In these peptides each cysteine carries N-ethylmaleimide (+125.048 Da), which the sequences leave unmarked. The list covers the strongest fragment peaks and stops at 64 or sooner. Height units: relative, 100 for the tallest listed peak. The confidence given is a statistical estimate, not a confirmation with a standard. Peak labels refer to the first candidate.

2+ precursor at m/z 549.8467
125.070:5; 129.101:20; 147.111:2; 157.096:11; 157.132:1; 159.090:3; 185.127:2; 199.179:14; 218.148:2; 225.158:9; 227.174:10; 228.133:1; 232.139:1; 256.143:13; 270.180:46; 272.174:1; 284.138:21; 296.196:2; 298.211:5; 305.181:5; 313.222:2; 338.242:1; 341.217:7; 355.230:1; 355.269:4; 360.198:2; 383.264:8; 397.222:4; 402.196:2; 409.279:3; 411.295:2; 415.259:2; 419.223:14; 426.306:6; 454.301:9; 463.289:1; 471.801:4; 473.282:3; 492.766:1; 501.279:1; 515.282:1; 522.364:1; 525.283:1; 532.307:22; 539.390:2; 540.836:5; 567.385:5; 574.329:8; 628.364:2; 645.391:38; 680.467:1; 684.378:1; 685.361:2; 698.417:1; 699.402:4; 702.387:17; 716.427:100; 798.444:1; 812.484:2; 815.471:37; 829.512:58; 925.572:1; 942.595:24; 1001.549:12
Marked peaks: 129.101 a2, 147.111 y1, 157.096 b2, 157.132 LA-CO internal, 185.127 LA internal, 199.179 LL-CO internal, 218.148 y2, 227.174 LL internal, 228.133 LN internal, 270.180 b3, 298.211 LLA internal, 305.181 y3, 341.217 LLN internal, 355.269 a4, 383.264 b4, 402.196 y4-NH3, 411.295 LLAL internal, 415.259 y8++, 419.223 y4, 426.306 a5, 454.301 b5, 463.289 y9-NH3++, 471.801 y9++, 515.282 y5-NH3, 532.307 y5, 539.390 a6, 540.836 prec-H2O++, 567.385 b6, 628.364 y6-NH3, 645.391 y6, 680.467 b7, 698.417 y7-H2O, 699.402 y7-NH3, 716.427 y7, 812.484 y8-NH3, 829.512 y8, 925.572 y9-NH3, 942.595 y9
Call: GVLLALLNSAK
Estimated confidence: 99%
Precursor error: -1.8 ppm
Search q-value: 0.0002
Observed mass: 1097.679 Da
Order taken from the database: G1-V2

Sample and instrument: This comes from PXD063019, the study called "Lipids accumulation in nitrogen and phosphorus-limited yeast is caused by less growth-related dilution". Species in the dataset: Yarrowia lipolytica and Rhodotorula toruloides. Proteolytic enzyme: trypsin. Fragmentation = HCD.